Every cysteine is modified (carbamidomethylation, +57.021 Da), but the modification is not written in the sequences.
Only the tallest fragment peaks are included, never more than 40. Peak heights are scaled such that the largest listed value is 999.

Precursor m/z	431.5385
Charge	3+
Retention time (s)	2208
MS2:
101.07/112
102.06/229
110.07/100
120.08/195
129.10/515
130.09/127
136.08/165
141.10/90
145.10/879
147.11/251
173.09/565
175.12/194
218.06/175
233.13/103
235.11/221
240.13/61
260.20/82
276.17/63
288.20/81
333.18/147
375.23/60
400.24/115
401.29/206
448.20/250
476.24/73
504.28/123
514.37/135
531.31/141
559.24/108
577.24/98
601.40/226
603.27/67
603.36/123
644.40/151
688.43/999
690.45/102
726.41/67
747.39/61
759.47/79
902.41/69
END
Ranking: {"DFKPDLEDGEK": 0.99}
Mods: none
Calculated monoisotopic mass: 1291.5932 Da
Error: +0.4 ppm
Matched intensity: 29%
Bonds covered: 5 of 10
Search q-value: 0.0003
Protein match: Rab proteins geranylgeranyltransferase component A (100116455, A0A7M7G2A1)
Taxon: Nasonia vitripennis
Precursor neutral mass: 1291.594 Da
Stretches of unproven order: D1-K3, P4-L6, G9-E10
Peak assignments: 102.06 immonium E; 120.08 immonium F; 129.10 y1-H2O; 130.09 y1-NH3; 147.11 y1; 235.11 a2; 333.18 y3; 448.20 y4; 559.24 y5-H2O; 577.24 y5; 902.41 y8
Further peaks fit a co-eluting peptide: TASSIILR/2 at m/z 430.76, with 173.09 b2; 175.12 y1; 288.20 y2; 401.29 y3; 514.37 y4; 601.40 y5; 688.43 y6; 759.47 y7

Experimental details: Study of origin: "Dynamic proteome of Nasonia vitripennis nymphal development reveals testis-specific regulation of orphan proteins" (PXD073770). organism=Nasonia vitripennis. The peptides result from digestion with trypsin. The peptides were measured on Q Exactive HF.